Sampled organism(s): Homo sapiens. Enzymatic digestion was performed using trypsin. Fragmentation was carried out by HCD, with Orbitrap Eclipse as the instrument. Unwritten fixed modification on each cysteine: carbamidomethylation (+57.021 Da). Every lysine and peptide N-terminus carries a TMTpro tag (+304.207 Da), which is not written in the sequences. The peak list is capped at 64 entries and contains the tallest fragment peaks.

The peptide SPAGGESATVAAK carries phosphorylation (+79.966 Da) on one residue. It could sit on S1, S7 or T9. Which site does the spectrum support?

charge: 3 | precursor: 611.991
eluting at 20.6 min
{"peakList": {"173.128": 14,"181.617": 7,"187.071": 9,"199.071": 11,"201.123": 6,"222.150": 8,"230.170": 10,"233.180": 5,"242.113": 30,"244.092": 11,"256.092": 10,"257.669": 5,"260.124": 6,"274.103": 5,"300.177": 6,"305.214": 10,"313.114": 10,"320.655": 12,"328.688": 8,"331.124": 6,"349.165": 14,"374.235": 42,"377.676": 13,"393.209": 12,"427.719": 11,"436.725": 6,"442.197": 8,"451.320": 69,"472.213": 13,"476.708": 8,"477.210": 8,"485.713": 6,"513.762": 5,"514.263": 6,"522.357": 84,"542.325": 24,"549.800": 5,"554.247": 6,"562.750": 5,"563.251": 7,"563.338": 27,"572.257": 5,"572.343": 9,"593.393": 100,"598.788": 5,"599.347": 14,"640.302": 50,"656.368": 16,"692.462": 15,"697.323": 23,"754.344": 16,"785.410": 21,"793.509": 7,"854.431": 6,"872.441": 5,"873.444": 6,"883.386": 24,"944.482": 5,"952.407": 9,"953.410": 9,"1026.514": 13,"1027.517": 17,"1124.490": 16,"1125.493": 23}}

b3 at 640.302, b4 at 697.323 and b6 at 883.386 can be explained by S1 but not by S7. When tested against b3 at 640.302, b4 at 697.323 and b6 at 883.386, the placement at S1 holds and the placement at T9 does not. The modified site is S1, giving S(+79.97)PAGGESATVAAK.

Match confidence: 99%
Labelled peaks: y1 451.320, y2 522.357, y3 593.393, y4 692.462, y5 793.509, b1 472.213, b3 640.302, b4 697.323, b5 754.344, b6 883.386, b3-H3PO4 542.325, b4-H3PO4 599.347, b5-H3PO4 656.368, b6-H3PO4 785.410, b7-H3PO4 872.441, b7-H2O 952.407, b9-H2O 1124.490, int TV-CO 173.128, int GE 187.071, int TV 201.123, int SAT-H2O 242.113, int GGE 244.092, int GES-H2O 256.092, int SAT 260.124, int GES 274.103, int GGES 331.124, whole tag 305.214, b7-H3PO4 isotope 873.444, b7-H2O isotope 953.410